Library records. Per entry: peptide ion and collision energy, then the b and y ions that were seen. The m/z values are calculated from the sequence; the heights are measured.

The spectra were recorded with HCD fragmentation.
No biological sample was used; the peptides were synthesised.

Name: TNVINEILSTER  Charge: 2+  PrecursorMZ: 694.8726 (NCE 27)
175.119	5	y_1
216.098	100	b_2
304.162	3	y_2
315.166	88	b_3
405.209	8	y_3
428.250	12	b_4
492.241	32	y_4
537.793	2	y_9^2+
542.293	2	b_5
587.327	2	y_10^2+
605.325	35	y_5
671.336	7	b_6
718.409	27	y_6
784.420	4	b_7
847.452	19	y_7
897.504	2	b_8
961.495	79	y_8
1074.579	53	y_9
1173.647	16	y_10

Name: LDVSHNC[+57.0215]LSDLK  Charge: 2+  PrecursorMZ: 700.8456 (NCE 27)
147.113	36	y_1
229.118	24	b_2
260.197	100	y_2
328.187	10	b_3
375.224	9	y_3
415.219	6	b_4
462.256	18	y_4
493.740	32	y_8^2+
537.256	52	y_9^2+
552.278	14	b_5
571.251	11	b_10^2+
575.340	6	y_5
586.790	92	y_10^2+
644.304	33	y_11^2+
666.321	13	b_6
735.371	17	y_6
826.351	10	b_7
849.413	45	y_7
939.435	13	b_8
986.472	32	y_8
1026.467	9	b_9
1073.504	38	y_9
1141.494	79	b_10
1172.573	8	y_10
1254.578	23	b_11

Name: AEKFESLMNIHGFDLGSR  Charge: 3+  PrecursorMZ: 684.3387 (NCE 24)
175.119	5	y_1
201.087	10	b_2
329.182	10	b_3
432.257	29	y_4
444.720	29	y_8^2+
476.250	19	b_4
501.262	7	y_9^2+
525.750	5	b_9^2+
547.283	5	y_5
558.283	7	y_10^2+
605.293	14	b_5
623.803	12	y_11^2+
650.821	17	b_11^2+
680.346	12	y_12^2+
692.325	5	b_6
694.352	7	y_6
723.862	33	y_13^2+
751.373	40	y_7
788.383	48	y_14^2+
805.409	5	b_7
810.380	17	b_14^2+
861.917	100	y_15^2+
888.432	29	y_8
925.965	24	y_16^2+
1001.516	5	y_9
1050.492	7	b_9
1115.559	5	y_10
1163.577	5	b_10

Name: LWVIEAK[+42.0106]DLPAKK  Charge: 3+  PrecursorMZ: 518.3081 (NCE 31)
147.113	40	y_1
300.171	51	b_2
399.239	17	b_3
443.298	52	y_4
456.779	14	y_8^2+
521.301	35	y_9^2+
556.382	22	y_5
577.843	55	y_10^2+
627.377	100	y_11^2+
671.409	27	y_6
720.417	32	y_12^2+
841.514	26	y_7
912.551	42	y_8
1041.594	56	y_9
1154.678	18	y_10

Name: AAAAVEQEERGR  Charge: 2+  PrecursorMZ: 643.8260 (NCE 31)
143.081	57	b_2
175.119	43	y_1
214.119	81	b_3
232.140	57	y_2
285.156	100	b_4
384.224	38	b_5
387.696	86	y_6^2+
388.242	90	y_3
501.752	29	y_8^2+
517.284	43	y_4
537.270	38	y_9^2+
572.789	86	y_10^2+
770.368	29	b_8
774.385	33	y_6
903.428	33	y_7

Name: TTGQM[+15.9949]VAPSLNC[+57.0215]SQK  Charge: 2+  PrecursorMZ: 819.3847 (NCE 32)
147.113	1	y_1
203.103	7	b_2
275.171	1	y_2
362.203	4	y_3
388.183	7	b_4
467.227	2	y_8^2+
522.234	6	y_4
535.218	5	b_5
552.279	2	y_10^2+
634.286	4	b_6
636.277	10	y_5
705.324	3	b_7
749.361	5	y_6
836.393	5	y_7
933.446	100	y_8
1004.483	53	y_9
1103.551	18	y_10
1250.587	8	y_11
1435.667	2	y_13

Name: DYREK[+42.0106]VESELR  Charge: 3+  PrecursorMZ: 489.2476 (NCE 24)
175.119	9	y_1
252.642	3	y_4^2+
279.098	4	b_2
288.203	15	y_2
317.164	3	y_5^2+
366.698	4	y_6^2+
367.677	57	b_5^2+
417.211	11	b_6^2+
417.246	4	y_3
435.199	3	b_3
481.733	8	b_7^2+
504.278	67	y_4
525.249	2	b_8^2+
564.241	6	b_4
594.323	29	y_9^2+
633.320	100	y_5
675.854	3	y_10^2+
732.389	23	y_6
734.347	64	b_5
833.415	26	b_6
962.458	4	b_7

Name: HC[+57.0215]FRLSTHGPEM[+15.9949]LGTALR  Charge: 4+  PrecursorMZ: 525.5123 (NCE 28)
175.119	7	y_1
288.203	3	y_2
298.097	3	b_2
347.168	3	b_8^3+
359.240	8	y_3
366.175	8	b_9^3+
441.540	47	b_11^3+
460.288	20	y_4
490.552	100	b_12^3+
502.266	8	y_9^2+
517.309	80	y_5
520.248	20	b_8^2+
528.247	8	b_13^3+
530.776	12	y_10^2+
547.254	8	b_14^3+
548.759	22	b_9^2+
601.317	3	y_16^3+
630.393	34	y_6
654.661	8	y_17^3+
661.807	25	b_11^2+
735.324	27	b_12^2+
777.429	8	y_7
902.430	3	b_7
906.471	3	y_8